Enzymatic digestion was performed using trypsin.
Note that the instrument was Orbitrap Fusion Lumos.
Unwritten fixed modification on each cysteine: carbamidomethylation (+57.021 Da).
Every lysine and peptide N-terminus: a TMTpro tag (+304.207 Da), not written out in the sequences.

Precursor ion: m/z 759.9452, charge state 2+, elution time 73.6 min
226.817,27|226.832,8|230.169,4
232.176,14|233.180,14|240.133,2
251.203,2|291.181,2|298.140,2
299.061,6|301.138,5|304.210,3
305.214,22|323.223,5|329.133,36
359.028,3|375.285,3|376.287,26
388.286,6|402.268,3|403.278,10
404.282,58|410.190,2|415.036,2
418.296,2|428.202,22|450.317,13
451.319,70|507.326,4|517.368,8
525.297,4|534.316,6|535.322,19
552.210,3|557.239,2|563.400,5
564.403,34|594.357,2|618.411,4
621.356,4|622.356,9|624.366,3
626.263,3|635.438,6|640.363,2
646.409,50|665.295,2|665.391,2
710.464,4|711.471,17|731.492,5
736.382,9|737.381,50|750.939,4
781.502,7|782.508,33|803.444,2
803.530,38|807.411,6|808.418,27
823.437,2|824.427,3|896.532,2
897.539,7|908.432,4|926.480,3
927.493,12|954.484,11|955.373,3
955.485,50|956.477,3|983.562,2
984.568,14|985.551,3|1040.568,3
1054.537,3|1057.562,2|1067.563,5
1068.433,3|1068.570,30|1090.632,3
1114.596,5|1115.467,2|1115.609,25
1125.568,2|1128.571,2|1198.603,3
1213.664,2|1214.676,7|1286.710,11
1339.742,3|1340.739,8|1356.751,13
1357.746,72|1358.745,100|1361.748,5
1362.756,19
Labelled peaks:
305.214,whole tag
376.287,a_1
404.282,b_1
451.319,y_1
507.326,a_2
535.322,b_2
564.403,y_2
594.357,a_3
622.356,b_3
711.471,y_3
737.381,b_4
750.939,precursor-H2O 2+
782.508,y_4
808.418,b_5
897.539,y_5
927.493,a_6
955.485,b_6
984.568,y_6
1068.570,b_7
1115.609,y_7
Potential peptides:
1. VMSDAFIK (0.99)
PTMs: only the fixed ones
Calculated monoisotopic mass: 1517.8773 Da
Precursor mass error: -0.9 ppm
Measured neutral mass: 1517.876 Da
Order not fixed by the main ion series: none